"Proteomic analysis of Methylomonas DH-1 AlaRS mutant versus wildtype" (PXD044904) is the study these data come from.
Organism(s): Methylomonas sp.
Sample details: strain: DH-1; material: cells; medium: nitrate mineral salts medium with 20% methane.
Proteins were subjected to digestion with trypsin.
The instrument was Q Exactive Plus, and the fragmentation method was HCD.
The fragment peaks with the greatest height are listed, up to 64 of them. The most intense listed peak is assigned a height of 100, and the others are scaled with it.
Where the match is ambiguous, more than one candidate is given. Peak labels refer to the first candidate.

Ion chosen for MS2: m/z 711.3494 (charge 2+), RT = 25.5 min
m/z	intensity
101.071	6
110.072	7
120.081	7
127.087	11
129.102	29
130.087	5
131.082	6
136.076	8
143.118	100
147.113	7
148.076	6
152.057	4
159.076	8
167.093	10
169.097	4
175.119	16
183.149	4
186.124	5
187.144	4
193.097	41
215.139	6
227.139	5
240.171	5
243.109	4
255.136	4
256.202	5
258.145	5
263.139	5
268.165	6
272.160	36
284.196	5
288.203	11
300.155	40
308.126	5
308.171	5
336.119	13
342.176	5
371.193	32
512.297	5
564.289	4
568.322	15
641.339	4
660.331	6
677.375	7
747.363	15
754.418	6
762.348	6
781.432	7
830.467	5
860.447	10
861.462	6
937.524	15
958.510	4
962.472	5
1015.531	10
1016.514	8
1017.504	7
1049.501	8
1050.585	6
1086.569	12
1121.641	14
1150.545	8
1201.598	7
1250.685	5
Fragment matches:
y1 147.113
y6 762.348
y8 962.472
y9 1049.501
y10 1150.545
b2 159.076
b3 272.160
y1-H2O 129.102
y1-NH3 130.087
y2-H2O 258.145
a2 131.082
Assignment: SAITSSIEEEVEK (confidence 80%); else anything else (confidence 20%)
Observed mass: 1420.684 Da